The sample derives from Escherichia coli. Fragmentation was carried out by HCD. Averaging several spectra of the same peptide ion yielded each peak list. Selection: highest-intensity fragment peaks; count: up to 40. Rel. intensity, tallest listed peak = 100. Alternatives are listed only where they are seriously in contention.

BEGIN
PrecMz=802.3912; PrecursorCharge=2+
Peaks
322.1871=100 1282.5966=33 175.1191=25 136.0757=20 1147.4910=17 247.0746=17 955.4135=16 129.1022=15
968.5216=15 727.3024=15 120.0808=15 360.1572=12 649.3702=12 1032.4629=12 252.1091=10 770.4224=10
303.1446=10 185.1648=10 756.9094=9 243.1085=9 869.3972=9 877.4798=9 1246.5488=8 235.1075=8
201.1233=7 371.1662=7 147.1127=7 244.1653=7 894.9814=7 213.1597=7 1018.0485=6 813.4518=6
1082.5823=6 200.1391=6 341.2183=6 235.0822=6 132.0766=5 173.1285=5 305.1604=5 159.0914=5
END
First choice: YRYEDIDVLDFR, probability 90%
PTMs: none
Elemental formula: C73H106N18O23
Calculated monoisotopic mass: 1602.7678 Da
Bonds covered: 4 of 11
Protein match: Inner membrane protein YlaC (ylaC, P0AAS0)
Taxon: Escherichia coli
Residues whose order the peaks leave open: Y1-D5, I6-D7, V8-D10
Peak identities:
322.1871	y2
1282.5966	b10
175.1191	y1
136.0757	imm(Y)
955.4135	b7
727.3024	b5
120.0808	imm(F)
649.3702	y5
303.1446	b2-17
185.1648	int. VL-28
877.4798	y7
213.1597	int. VL
305.1604	y2-17